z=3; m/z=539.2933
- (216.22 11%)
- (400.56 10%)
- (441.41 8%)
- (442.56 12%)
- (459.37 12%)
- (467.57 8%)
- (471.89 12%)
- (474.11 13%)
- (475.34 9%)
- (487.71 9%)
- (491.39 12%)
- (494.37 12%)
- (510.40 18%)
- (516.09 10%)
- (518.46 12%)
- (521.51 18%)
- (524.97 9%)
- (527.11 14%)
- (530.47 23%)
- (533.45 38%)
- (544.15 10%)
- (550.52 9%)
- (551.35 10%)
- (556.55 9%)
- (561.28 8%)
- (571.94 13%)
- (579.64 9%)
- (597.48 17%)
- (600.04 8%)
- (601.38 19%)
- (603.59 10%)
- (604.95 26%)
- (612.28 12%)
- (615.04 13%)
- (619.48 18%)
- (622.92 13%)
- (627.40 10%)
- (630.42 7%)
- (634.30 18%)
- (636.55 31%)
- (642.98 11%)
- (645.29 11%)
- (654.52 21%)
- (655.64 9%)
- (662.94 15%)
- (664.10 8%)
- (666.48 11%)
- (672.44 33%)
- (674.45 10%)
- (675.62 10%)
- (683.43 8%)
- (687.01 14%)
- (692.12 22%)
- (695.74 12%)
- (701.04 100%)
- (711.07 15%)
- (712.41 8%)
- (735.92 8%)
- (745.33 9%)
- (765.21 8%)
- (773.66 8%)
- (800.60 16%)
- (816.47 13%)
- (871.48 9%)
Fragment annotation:
| m/z | ion |
|---|---|
| 459.37 | y4 |
| 530.47 | y5 +A |
| 601.38 | y6 +A |
| 672.44 | y7 +A |
| 800.60 | y8 +K |
| 471.89 | y10^2 +AA |
| 571.94 | y12^2 +AE |
| 636.55 | y13^2 +E |
| 701.04 | y14^2 +E |
| 765.21 | y15^2 +K |
| 216.22 | b2 +SK |
| 674.45 | b6 |
| 745.33 | b7 +A |
| 816.47 | b8 +A |
| 579.64 | b12^2 |
| 441.41 | y4-18 |
| 533.45 | precursor-18^3 |
Shortlist:
* SKEEAEAAKAAALQAK | 0.99
PTMs: none; Precursor mass error: +0.2 ppm; Matched intensity: 40%; Backbone bonds with an ion: 11 of 15; Protein: UBX domain-containing protein 4 (UBXN4, A0ABM5F3Z3); Location: 269-284; Protein's organism: Pogona vitticeps; Precursor neutral mass: 1614.858 Da; Order taken from the database: A5-E6, L13-K16

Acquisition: The sample analysed here came from Pogona vitticeps. Proteins were cut into peptides with trypsin. What were the spectra measured on? Orbitrap Fusion Lumos. Fragment tolerance: 0.5 m/z.